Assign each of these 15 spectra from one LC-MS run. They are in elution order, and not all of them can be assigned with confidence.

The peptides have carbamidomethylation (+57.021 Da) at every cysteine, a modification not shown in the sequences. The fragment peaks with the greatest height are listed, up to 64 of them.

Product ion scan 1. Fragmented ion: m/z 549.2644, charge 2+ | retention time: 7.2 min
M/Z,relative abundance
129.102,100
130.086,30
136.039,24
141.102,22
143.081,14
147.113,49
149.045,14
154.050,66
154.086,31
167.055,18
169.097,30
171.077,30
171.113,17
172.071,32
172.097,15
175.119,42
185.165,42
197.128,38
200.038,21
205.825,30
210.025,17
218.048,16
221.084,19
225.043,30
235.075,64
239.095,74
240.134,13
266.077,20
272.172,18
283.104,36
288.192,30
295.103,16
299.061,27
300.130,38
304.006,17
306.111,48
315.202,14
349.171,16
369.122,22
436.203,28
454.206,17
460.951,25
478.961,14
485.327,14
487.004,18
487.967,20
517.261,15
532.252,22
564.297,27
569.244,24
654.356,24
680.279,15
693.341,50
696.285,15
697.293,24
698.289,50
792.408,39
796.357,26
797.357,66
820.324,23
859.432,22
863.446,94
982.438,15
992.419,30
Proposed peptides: {"SM(ox)AVESTGTAK": "very strong, 99%"}
Peaks accounted for: 147.113 [y(1)]; 564.297 [y(6)]; 693.341 [y(7)]; 792.408 [y(8)]; 863.446 [y(9)]; 235.075 [b(2)]; 306.111 [b(3)]; 129.102 [y(1)-18]; 130.086 [y(1)-17]; 171.077 [b(2)-64]; 517.261 [parent-64(2+)]

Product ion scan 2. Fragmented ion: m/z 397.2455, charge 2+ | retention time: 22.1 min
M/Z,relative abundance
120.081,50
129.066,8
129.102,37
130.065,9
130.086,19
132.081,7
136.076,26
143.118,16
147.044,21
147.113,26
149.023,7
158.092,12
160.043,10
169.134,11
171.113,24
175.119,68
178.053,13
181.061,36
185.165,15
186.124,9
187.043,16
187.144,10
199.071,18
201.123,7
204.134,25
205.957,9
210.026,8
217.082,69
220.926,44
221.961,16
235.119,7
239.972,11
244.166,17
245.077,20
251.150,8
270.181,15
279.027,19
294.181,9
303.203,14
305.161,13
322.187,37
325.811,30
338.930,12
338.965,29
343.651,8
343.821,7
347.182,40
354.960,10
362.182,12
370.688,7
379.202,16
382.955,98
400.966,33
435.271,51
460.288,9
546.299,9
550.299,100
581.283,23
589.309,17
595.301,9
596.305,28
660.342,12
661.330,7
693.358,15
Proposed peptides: unassigned

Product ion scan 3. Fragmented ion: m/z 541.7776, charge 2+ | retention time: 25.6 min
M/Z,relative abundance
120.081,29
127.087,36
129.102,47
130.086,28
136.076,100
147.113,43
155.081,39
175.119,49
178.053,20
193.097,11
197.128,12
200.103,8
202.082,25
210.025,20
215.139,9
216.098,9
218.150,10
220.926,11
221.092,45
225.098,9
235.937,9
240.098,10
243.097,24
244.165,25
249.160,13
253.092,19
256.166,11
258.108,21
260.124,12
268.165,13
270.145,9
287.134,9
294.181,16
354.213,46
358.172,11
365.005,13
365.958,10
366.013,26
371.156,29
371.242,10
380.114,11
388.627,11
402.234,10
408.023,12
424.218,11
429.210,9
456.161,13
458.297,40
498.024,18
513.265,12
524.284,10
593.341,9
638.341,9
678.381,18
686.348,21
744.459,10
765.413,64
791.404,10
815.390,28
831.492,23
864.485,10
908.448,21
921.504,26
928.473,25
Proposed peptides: {"GPLEYVPSAK plus a sodium ion in place of a proton (+21.982 Da), site not determined": "strong, 90%"}
Peaks accounted for: 147.113 [y(1)]; 218.150 [y(2)]; 402.234 [y(4)]; 815.390 [y(7)]; 928.473 [y(8)]; 513.265 [y(9)(2+)]; 155.081 [b(2)]; 268.165 [b(3)]; 129.102 [y(1)-18]; 130.086 [y(1)-17]; 127.087 [a(2)]; 136.076 [Y immonium]

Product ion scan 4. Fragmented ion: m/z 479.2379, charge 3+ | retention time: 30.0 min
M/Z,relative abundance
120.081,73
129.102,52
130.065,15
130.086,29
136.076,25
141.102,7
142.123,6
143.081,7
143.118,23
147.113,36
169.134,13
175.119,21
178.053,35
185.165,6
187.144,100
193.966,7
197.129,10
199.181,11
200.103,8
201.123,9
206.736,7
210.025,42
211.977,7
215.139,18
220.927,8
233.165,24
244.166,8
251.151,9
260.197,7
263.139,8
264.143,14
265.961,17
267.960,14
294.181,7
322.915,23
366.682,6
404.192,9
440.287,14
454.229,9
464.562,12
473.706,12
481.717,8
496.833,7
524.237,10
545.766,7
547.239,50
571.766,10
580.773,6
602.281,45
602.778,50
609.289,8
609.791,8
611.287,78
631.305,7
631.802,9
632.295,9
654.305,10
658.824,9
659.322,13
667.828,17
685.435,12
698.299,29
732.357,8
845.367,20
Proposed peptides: {"TIMKPLEYQFK with a calcium ion in place of two protons (+37.947 Da) (unlocalised)": "strong, 90%"}
Peaks accounted for: 147.113 [y(1)]; 294.181 [y(2)]; 481.717 [y(7)(2+)]; 545.766 [y(8)(2+)]; 611.287 [y(9)(2+)]; 667.828 [y(10)(2+)]; 215.139 [b(2)]; 571.766 [b(9)(2+)]; 129.102 [y(1)-18]; 130.086 [y(1)-17]; 602.281 [y(9)-18(2+)]; 602.778 [y(9)-17(2+)]; 658.824 [y(10)-18(2+)]; 197.129 [b(2)-18]; 187.144 [a(2)]; 120.081 [F immonium]; 136.076 [Y immonium]; 659.322 [y(10)-18(2+) isotope]

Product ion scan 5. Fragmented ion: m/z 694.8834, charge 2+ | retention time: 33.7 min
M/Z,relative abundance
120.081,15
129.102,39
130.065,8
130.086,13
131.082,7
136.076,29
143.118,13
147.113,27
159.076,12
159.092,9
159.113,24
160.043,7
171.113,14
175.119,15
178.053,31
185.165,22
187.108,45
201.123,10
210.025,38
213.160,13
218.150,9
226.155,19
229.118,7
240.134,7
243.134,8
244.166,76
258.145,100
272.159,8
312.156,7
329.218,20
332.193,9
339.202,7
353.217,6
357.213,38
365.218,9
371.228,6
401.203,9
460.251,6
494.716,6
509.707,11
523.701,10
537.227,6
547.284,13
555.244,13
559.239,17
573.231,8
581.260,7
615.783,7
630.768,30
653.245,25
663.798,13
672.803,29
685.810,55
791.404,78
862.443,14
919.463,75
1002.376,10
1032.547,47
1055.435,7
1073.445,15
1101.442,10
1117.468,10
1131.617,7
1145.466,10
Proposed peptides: {"SVAVIGAPFSQGQK": "very strong, 99%"}
Peaks accounted for: 147.113 [y(1)]; 332.193 [y(3)]; 460.251 [y(4)]; 547.284 [y(5)]; 791.404 [y(7)]; 862.443 [y(8)]; 919.463 [y(9)]; 1032.547 [y(10)]; 1131.617 [y(11)]; 187.108 [b(2)]; 258.145 [b(3)]; 357.213 [b(4)]; 129.102 [y(1)-18]; 130.086 [y(1)-17]; 240.134 [b(3)-18]; 339.202 [b(4)-18]; 159.113 [a(2)]; 329.218 [a(4)]; 143.118 [internal VA-28]; 171.113 [internal VA]; 185.165 [internal VI-28]; 213.160 [internal VI]; 120.081 [F immonium]

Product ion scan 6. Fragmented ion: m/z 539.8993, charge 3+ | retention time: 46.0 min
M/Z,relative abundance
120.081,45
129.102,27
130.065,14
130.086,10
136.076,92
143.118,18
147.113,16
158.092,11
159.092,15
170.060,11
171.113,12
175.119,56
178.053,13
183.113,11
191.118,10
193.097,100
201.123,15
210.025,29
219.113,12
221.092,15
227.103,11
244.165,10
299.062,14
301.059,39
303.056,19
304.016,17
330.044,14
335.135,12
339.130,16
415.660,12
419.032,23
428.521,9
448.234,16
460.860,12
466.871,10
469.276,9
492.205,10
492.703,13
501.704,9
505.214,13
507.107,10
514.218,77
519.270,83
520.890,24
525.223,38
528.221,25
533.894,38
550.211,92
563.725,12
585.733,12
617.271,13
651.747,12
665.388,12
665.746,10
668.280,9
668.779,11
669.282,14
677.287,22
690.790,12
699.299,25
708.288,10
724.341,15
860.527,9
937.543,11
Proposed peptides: {"GYNIWTGGPDACLR with a calcium ion in place of two protons (+37.947 Da); the site is not settled": "strong, 90%"}
Peaks accounted for: 175.119 [y(1)]; 448.234 [y(3)]; 519.270 [y(4)]; 585.733 [y(10)(2+)]; 428.521 [y(11)(3+)]; 699.299 [y(12)(2+)]; 520.890 [y(13)(3+)]; 221.092 [b(2)]; 335.135 [b(3)]; 158.092 [y(1)-17]; 690.790 [y(12)-17(2+)]; 617.271 [b(5)-17]; 193.097 [a(2)]; 533.894 [parent-18(3+)]; 136.076 [Y immonium]; 159.092 [W immonium]

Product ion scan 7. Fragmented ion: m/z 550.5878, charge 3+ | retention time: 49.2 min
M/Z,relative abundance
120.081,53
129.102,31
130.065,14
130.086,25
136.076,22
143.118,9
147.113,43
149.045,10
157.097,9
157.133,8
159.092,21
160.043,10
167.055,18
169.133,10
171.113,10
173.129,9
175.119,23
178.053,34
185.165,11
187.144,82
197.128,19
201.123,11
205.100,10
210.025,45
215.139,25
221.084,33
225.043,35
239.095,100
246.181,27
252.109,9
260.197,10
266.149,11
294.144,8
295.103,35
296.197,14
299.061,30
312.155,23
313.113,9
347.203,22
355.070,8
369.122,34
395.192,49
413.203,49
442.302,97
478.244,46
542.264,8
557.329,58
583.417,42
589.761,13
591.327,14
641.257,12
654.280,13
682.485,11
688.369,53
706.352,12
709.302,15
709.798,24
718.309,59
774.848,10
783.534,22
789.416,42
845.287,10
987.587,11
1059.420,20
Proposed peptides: {"TLQESSFEDIMATR with a sodium ion in place of a proton (+21.982 Da) (unlocalised)": "strong, 90%"}
Peaks accounted for: 175.119 [y(1)]; 347.203 [y(3)]; 478.244 [y(4)]; 591.327 [y(5)]; 706.352 [y(6)]; 589.761 [y(10)(2+)]; 654.280 [y(11)(2+)]; 718.309 [y(12)(2+)]; 774.848 [y(13)(2+)]; 215.139 [b(2)]; 1059.420 [b(9)]; 709.302 [y(12)-18(2+)]; 709.798 [y(12)-17(2+)]; 197.128 [b(2)-18]; 187.144 [a(2)]; 120.081 [F immonium]

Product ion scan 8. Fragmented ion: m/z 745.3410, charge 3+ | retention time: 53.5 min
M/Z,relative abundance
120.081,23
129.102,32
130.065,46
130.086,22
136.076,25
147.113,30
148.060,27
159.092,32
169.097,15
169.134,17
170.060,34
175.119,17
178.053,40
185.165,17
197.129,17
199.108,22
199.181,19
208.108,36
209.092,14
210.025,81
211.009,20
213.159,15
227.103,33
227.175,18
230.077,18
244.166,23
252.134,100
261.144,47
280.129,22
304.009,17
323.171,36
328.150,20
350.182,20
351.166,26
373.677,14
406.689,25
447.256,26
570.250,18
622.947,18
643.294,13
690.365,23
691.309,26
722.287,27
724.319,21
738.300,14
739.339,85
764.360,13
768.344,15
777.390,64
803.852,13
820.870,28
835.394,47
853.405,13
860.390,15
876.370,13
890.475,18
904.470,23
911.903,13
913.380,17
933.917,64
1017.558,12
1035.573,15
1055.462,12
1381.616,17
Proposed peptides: {"QPAAPETSAPVNSGDPTTTILE, carrying a calcium ion in place of two protons (+37.947 Da) at an undetermined site": "weak, 40%", "none of these": "weak, 60%"}
Peaks accounted for: 148.060 [y(1)]; 261.144 [y(2)]; 1381.616 [y(13)]; 853.405 [b(9)]; 208.108 [b(2)-18]; 209.092 [b(2)-17]; 280.129 [b(3)-17]; 350.182 [b(4)-18]; 351.166 [b(4)-17]; 764.360 [b(8)-18]; 835.394 [b(9)-18]; 739.339 [parent-18(3+)]; 328.150 [internal PET]

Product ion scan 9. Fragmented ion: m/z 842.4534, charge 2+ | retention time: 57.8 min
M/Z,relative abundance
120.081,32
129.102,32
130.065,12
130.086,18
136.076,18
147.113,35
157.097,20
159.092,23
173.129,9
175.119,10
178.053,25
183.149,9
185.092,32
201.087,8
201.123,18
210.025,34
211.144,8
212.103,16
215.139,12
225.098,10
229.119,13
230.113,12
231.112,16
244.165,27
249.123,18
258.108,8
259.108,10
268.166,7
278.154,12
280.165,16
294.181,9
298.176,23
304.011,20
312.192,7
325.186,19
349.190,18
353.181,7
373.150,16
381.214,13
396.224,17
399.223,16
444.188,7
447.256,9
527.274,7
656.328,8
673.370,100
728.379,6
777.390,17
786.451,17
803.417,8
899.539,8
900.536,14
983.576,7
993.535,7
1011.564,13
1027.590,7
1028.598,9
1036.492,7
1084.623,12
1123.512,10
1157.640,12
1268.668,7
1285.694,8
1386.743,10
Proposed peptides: {"SPLTQEQ(deam)LIPNLAMK": "strong, 95%"}
Peaks accounted for: 147.113 [y(1)]; 278.154 [y(2)]; 349.190 [y(3)]; 673.370 [y(6)]; 786.451 [y(7)]; 899.539 [y(8)]; 1285.694 [y(11)]; 1386.743 [y(12)]; 185.092 [b(2)]; 298.176 [b(3)]; 399.223 [b(4)]; 527.274 [b(5)]; 656.328 [b(6)]; 129.102 [y(1)-18]; 130.086 [y(1)-17]; 1011.564 [y(9)-17]; 1268.668 [y(11)-17]; 280.165 [b(3)-18]; 381.214 [b(4)-18]; 993.535 [b(9)-18]; 157.097 [a(2)]; 183.149 [internal PL-28]; 211.144 [internal PL]; 212.103 [internal PN]; 215.139 [internal LT]; 230.113 [internal TQ]; 258.108 [internal QE]; 294.181 [internal PLT-18]; 312.192 [internal PLT]; 325.186 [internal IPN]; 396.224 [internal PNLA]

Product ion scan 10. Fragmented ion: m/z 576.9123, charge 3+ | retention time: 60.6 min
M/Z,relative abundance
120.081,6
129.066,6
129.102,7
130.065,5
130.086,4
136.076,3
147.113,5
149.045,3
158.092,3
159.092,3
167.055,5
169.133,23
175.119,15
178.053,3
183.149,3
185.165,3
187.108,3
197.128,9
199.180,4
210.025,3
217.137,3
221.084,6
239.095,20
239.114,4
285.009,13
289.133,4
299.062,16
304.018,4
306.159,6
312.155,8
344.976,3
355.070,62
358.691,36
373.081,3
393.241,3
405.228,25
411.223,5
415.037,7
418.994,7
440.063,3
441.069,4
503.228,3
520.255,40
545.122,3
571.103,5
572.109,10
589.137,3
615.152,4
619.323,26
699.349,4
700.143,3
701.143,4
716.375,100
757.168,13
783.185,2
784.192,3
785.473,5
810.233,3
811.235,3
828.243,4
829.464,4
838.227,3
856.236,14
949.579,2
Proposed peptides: {"GAEEMETVIPVDVMR, carrying an iron(III) ion in place of three protons (+52.911 Da) at an undetermined site": "strong, 90%"}
Peaks accounted for: 175.119 [y(1)]; 306.159 [y(2)]; 405.228 [y(3)]; 520.255 [y(4)]; 619.323 [y(5)]; 716.375 [y(6)]; 358.691 [y(6)(2+)]; 829.464 [y(7)]; 129.066 [b(2)]; 440.063 [b(4)]; 571.103 [b(5)]; 700.143 [b(6)]; 158.092 [y(1)-17]; 289.133 [y(2)-17]; 503.228 [y(4)-17]; 699.349 [y(6)-17]; 783.185 [b(7)-18]; 169.133 [internal PV-28]; 197.128 [internal PV]; 312.155 [internal PVD]; 411.223 [internal PVDV]

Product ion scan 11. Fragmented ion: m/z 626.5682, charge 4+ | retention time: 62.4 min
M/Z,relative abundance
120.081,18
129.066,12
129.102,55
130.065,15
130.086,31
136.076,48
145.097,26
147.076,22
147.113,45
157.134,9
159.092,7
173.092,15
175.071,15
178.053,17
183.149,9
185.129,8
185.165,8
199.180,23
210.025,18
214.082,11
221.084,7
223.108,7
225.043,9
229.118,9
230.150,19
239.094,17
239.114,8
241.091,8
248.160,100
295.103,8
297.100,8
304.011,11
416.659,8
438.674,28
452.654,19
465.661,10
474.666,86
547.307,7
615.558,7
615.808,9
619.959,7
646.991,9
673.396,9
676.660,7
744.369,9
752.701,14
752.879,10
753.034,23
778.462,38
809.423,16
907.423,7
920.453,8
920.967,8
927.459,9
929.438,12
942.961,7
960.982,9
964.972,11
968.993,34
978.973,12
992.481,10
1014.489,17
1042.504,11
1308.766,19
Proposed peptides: {"TATESFASDPILYRPVAVALDTK with a potassium ion in place of a proton (+37.956 Da) (unlocalised)": "weak, 40%", "none of these": "weak, 60%"}
Peaks accounted for: 147.113 [y(1)]; 248.160 [y(2)]; 547.307 [y(5)]; 673.396 [y(12)(2+)]; 778.462 [y(14)(2+)]; 173.092 [b(2)]; 929.438 [b(17)(2+)]; 978.973 [b(18)(2+)]; 1014.489 [b(19)(2+)]; 129.102 [y(1)-18]; 130.086 [y(1)-17]; 230.150 [y(2)-18]; 145.097 [a(2)]; 120.081 [F immonium]; 136.076 [Y immonium]

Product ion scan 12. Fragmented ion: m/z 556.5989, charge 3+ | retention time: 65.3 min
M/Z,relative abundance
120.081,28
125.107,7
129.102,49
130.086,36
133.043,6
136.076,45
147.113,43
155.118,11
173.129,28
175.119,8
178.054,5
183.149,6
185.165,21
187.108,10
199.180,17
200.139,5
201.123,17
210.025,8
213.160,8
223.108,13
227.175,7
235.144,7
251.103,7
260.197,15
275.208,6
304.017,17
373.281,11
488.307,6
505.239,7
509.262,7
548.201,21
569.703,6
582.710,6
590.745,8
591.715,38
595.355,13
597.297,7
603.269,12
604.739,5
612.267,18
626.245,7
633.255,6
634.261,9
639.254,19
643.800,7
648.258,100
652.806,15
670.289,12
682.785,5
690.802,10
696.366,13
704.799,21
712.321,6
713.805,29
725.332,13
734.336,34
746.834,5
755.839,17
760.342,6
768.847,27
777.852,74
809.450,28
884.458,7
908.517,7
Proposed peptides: {"LSYVSTASGFEDLLK and a calcium ion in place of two protons (+37.947 Da), position not fixed by the fragments": "strong, 90%"}
Peaks accounted for: 147.113 [y(1)]; 260.197 [y(2)]; 373.281 [y(3)]; 488.307 [y(4)]; 603.269 [y(11)(2+)]; 652.806 [y(12)(2+)]; 734.336 [y(13)(2+)]; 777.852 [y(14)(2+)]; 201.123 [b(2)]; 129.102 [y(1)-18]; 130.086 [y(1)-17]; 643.800 [y(12)-18(2+)]; 725.332 [y(13)-18(2+)]; 768.847 [y(14)-18(2+)]; 173.129 [a(2)]; 120.081 [F immonium]; 136.076 [Y immonium]

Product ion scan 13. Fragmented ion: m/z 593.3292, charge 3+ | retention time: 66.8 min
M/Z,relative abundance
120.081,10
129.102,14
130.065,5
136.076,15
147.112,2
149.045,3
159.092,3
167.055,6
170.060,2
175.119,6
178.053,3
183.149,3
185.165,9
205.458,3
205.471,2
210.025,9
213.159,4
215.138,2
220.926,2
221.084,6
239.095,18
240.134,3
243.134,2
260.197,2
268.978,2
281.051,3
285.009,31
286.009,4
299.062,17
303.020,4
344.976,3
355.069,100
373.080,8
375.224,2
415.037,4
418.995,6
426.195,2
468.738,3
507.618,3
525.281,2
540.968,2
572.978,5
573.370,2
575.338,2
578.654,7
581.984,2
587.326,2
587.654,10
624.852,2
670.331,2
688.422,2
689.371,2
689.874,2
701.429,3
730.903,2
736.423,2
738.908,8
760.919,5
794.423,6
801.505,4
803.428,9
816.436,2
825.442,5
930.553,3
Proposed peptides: {"KEVEVVEIIQATIIR and a calcium ion in place of two protons (+37.947 Da), position not fixed by the fragments": "weak, 40%", "none of these": "weak, 60%"}
Peaks accounted for: 175.119 [y(1)]; 573.370 [y(5)]; 701.429 [y(6)]; 760.919 [y(13)(2+)]; 507.618 [y(13)(3+)]; 825.442 [y(14)(2+)]; 426.195 [b(7)(2+)]; 816.436 [y(14)-18(2+)]; 240.134 [b(2)-18]; 587.326 [parent-18(3+)]; 587.654 [parent-17(3+)]

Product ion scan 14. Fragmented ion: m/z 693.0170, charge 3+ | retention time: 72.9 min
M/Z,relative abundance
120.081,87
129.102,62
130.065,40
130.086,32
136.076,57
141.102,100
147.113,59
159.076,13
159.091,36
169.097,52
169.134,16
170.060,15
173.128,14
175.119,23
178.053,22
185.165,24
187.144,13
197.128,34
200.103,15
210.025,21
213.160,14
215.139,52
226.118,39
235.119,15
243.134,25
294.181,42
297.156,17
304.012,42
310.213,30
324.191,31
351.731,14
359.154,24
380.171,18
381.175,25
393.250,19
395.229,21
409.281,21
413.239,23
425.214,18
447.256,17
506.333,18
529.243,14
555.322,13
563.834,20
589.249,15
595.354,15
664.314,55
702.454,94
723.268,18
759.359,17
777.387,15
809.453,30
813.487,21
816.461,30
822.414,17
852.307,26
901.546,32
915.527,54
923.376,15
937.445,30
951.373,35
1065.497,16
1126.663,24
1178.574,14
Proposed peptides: {"APPSVFAEVPQAQPVLVFK, carrying an iron(III) ion in place of three protons (+52.911 Da) at an undetermined site": "strong, 90%"}
Peaks accounted for: 147.113 [y(1)]; 294.181 [y(2)]; 393.250 [y(3)]; 197.128 [y(3)(2+)]; 506.333 [y(4)]; 702.454 [y(6)]; 351.731 [y(6)(2+)]; 901.546 [y(8)]; 1126.663 [y(10)]; 563.834 [y(10)(2+)]; 169.097 [b(2)]; 852.307 [b(8)]; 951.373 [b(9)]; 129.102 [y(1)-18]; 130.086 [y(1)-17]; 813.487 [y(7)-17]; 555.322 [y(10)-17(2+)]; 141.102 [a(2)]; 297.156 [internal PQA]; 310.213 [internal PVL]; 409.281 [internal PVLV]; 425.214 [internal PQAQ]; 120.081 [F immonium]

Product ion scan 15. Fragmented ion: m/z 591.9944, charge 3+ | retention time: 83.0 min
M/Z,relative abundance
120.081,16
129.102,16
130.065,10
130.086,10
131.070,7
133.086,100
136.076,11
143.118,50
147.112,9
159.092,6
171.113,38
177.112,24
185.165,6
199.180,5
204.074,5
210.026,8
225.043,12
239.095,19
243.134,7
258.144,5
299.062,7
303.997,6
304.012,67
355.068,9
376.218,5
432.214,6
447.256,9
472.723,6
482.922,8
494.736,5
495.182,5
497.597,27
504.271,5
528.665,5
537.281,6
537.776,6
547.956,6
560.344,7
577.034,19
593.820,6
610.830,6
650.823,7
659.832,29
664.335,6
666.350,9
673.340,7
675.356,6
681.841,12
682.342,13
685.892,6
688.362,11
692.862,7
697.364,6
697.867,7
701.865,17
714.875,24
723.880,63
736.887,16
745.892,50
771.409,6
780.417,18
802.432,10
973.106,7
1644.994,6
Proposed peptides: {"GLLPEELTPLILATQK with a calcium ion in place of two protons (+37.947 Da) (unlocalised)": "weak, 40%", "none of these": "weak, 60%"}
Peaks accounted for: 147.112 [y(1)]; 376.218 [y(3)]; 447.256 [y(4)]; 560.344 [y(5)]; 697.364 [y(12)(2+)]; 745.892 [y(13)(2+)]; 497.597 [y(13)(3+)]; 802.432 [y(14)(2+)]; 171.113 [b(2)]; 129.102 [y(1)-18]; 130.086 [y(1)-17]; 258.144 [y(2)-17]; 688.362 [y(12)-18(2+)]; 736.887 [y(13)-18(2+)]; 143.118 [a(2)]; 697.867 [y(12)(2+) isotope]

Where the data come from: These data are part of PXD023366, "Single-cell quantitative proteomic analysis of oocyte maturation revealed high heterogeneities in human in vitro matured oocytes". This sample is of Homo sapiens origin. Single oocytes lysed in RapiGest, reduced with DTT, alkylated with iodoacetamide, digested with trypsin, desalted on StageTips; label-free LC-MS/MS on a Q Exactive HF. Proteins were digested with trypsin. Fragmentation was carried out by HCD, with Q Exactive HF as the instrument.